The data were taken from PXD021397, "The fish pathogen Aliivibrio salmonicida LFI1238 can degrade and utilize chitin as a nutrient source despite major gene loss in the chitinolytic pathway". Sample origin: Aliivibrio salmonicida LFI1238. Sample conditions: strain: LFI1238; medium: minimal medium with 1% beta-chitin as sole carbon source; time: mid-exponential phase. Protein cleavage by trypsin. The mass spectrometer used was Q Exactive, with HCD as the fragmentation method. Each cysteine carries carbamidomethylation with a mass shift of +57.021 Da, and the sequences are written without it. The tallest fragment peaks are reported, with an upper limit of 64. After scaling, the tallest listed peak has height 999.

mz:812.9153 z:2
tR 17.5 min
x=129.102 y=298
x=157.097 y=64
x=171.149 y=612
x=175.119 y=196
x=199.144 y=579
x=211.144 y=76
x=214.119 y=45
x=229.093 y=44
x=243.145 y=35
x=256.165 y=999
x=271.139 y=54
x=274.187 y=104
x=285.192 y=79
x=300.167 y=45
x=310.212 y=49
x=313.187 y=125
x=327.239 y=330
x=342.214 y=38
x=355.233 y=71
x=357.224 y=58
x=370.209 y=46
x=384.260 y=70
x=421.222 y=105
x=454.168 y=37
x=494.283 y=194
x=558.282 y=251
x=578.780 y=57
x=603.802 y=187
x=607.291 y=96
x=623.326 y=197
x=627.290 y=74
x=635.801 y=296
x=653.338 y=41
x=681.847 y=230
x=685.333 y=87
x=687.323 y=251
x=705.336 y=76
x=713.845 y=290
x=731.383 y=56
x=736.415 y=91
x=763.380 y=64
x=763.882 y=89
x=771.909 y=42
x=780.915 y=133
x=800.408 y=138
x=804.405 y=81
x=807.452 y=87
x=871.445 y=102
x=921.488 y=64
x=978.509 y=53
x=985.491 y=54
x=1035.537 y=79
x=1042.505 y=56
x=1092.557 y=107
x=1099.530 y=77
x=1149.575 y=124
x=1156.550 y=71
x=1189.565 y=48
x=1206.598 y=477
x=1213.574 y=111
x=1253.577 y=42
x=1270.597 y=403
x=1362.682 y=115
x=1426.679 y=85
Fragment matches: 175.119 is y1, 274.187 is y2, 421.222 is y3, 558.282 is y4, 687.323 is y5, 800.408 is y6, 871.445 is y7, 985.491 is y8, 1042.505 is y9, 1099.530 is y10, 1156.550 is y11, 578.780 is y11++, 1213.574 is y12, 607.291 is y12++, 1270.597 is y13, 635.801 is y13++, 685.333 is y14++, 1426.679 is y15, 713.845 is y15++, 763.380 is y16++, 199.144 is b2, 256.165 is b3, 355.233 is b4, 357.224 is y3-CH4SO, 494.283 is y4-CH4SO, 623.326 is y5-CH4SO, 736.415 is y6-CH4SO, 807.452 is y7-CH4SO, 921.488 is y8-CH4SO, 978.509 is y9-CH4SO, 1035.537 is y10-CH4SO, 1092.557 is y11-CH4SO, 1149.575 is y12-CH4SO, 1206.598 is y13-CH4SO, 1253.577 is y13-NH3, 603.802 is y13-CH4SO++, 627.290 is y13-NH3++, 653.338 is y14-CH4SO++, 1362.682 is y15-CH4SO, 681.847 is y15-CH4SO++, 705.336 is y15-NH3++, 731.383 is y16-CH4SO++, 171.149 is a2, 327.239 is a4, 780.915 is prec-CH4SO++, 804.405 is prec-NH3++, 129.102 is VG-CO internal, 157.097 is VG internal, 214.119 is GVG internal, 229.093 is GGN internal, 271.139 is GVGG internal, 313.187 is VGVG internal, 763.882 is y16++ 13C
Best candidate: VVGVGGGGGNAIEHM[Oxidation]VR
Match confidence: 99%
Elemental formula: C67H113N23O22S
Calculated monoisotopic mass: 1623.8151 Da
Error: +0.6 ppm
Matched intensity: 94%
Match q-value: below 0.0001
Residues the ladder does not order: none